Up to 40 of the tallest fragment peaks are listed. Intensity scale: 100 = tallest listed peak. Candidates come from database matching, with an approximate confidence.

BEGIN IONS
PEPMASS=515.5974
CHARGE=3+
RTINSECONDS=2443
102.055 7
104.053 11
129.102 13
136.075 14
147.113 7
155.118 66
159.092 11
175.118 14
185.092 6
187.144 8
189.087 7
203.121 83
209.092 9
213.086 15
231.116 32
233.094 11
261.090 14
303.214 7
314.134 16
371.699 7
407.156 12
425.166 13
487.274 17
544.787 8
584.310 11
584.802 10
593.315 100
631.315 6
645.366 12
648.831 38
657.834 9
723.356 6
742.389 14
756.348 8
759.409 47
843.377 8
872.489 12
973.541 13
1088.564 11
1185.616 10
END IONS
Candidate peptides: {"VMEPDTINENVRK": "firm"}
Mods: none | Elemental formula: C64H109N19O23S | Calculated mass: 1543.7664 Da | Mass error: +2.5 ppm | Matched intensity: 76% | Backbone bonds with an ion: 10 of 12 | Protein: Aminotransferase class I/classII large domain-containing protein (AXG93_4689s1670, A0A176WKI5) | Precursor neutral mass: 1543.770 Da
Fragment assignments: 593.315: y10++; 203.121: a2+; 759.409: y6+; 648.831: y11-H2O++; 231.116: b2+; 487.274: y8++; 314.134: internal PDT; 213.086: internal PD; 261.090: internal ME; 742.389: y6-NH3+; 973.541: y8+; 129.102: y1-H2O+; 645.366: y5+; 872.489: y7+; 584.310: y10-H2O++; 104.053: M immonium; 233.094: internal ME-CO; 1088.564: y9+; 1185.616: y10+; 584.802: y10-NH3++; 657.834: y11++; 544.787: y9++; 102.055: E immonium; 303.214: y2+; 371.699: y6-NH3++; 147.113: y1+; 185.092: internal PD-CO; 723.356: y12++

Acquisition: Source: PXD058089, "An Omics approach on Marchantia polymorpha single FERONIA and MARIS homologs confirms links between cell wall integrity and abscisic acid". Material from Marchantia polymorpha was analysed. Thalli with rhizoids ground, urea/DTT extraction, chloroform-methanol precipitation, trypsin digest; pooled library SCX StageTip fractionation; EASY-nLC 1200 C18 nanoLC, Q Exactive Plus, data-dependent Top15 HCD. Recorded for this sample: run type: fraction series; material: thallus with rhizoids; pooled conditions: Tak-1, Tak-2, Mpfer-1, Mpmri-1; extract: strong cation exchange fractionation; fraction: SCX fraction 7. The protease used was trypsin. For these measurements the instrument was Q Exactive Plus and fragmentation was done by HCD.